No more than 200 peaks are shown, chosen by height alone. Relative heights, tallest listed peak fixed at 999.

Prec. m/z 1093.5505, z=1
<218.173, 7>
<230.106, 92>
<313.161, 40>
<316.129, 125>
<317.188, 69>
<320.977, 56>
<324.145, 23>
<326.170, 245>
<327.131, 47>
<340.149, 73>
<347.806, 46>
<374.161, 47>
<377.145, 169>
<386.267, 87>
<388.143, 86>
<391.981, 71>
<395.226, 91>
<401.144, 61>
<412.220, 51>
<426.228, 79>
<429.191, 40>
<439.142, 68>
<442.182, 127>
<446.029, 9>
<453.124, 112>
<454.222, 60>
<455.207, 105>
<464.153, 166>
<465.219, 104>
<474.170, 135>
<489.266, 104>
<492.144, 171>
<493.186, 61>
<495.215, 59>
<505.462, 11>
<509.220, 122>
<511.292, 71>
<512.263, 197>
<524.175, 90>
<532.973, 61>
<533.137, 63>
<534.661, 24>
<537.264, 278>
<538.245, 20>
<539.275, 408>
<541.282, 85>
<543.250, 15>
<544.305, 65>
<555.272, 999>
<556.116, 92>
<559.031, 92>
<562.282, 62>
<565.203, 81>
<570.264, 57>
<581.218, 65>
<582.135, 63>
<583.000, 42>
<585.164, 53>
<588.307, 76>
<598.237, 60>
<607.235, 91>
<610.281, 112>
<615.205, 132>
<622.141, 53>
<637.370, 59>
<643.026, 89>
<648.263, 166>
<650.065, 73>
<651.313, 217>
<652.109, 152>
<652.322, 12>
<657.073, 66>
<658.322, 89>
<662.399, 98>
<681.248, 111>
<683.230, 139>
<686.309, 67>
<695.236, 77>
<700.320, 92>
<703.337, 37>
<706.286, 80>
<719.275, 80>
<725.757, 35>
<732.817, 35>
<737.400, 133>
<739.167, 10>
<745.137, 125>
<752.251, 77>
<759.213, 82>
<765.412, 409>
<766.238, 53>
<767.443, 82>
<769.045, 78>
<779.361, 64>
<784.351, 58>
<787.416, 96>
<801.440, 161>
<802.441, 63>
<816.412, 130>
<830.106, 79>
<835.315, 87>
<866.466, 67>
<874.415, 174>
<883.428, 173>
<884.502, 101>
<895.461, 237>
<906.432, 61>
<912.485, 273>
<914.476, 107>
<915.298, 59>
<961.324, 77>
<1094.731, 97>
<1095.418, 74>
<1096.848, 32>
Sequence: PLDQTPLFY, 0.99
Modified residues: none
Mass error: -5.4 ppm
Cleavages seen: 6 of 8
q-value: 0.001
Protein's organism: Homo sapiens
Order taken from the database: P1-L2, P6-L7
Interpreted peaks: 326.17 is b3, 426.23 is a4, 454.22 is b4, 537.26 is b5-H2O, 538.25 is b5-NH3, 539.28 is y4, 555.27 is b5, 765.41 is b7, 883.43 is y7, 895.46 is b8-NH3, 912.49 is b8

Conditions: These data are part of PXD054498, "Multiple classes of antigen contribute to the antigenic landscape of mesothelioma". Organism: Homo sapiens. Data were acquired on peptides that had not been treated with a protease. Data acquired on Bruker Daltonics timsTOF series.